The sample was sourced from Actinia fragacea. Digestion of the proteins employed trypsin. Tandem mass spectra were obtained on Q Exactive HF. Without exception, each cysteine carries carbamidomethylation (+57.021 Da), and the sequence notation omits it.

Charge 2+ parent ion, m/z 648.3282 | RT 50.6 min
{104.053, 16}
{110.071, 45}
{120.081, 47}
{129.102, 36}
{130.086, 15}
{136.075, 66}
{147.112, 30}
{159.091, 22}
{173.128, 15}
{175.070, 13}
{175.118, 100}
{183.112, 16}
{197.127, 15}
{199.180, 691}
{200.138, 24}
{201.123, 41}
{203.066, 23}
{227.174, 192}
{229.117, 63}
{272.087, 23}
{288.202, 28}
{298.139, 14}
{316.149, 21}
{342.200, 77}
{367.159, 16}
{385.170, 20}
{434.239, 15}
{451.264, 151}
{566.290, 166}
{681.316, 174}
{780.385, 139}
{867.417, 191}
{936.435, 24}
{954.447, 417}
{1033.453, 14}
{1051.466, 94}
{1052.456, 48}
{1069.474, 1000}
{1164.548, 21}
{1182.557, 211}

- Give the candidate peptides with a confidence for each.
  ILDSSVDDYLR
Match confidence: 0.99

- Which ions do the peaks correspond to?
  136.075 imm Y | 175.070 int SS | 175.118 y1 | 199.180 a2 | 201.123 int LD-28 | 203.066 int DS | 227.174 b2 | 229.117 int LD | 288.202 y2 | 298.139 int LDS-18 | 316.149 int LDS | 342.200 b3 | 434.239 y3-17 | 451.264 y3 | 566.290 y4 | 681.316 y5 | 780.385 y6 | 867.417 y7 | 936.435 y8-18 | 954.447 y8 | 1051.466 y9-18 | 1052.456 y9-17 | 1069.474 y9 | 1164.548 y10-18 | 1182.557 y10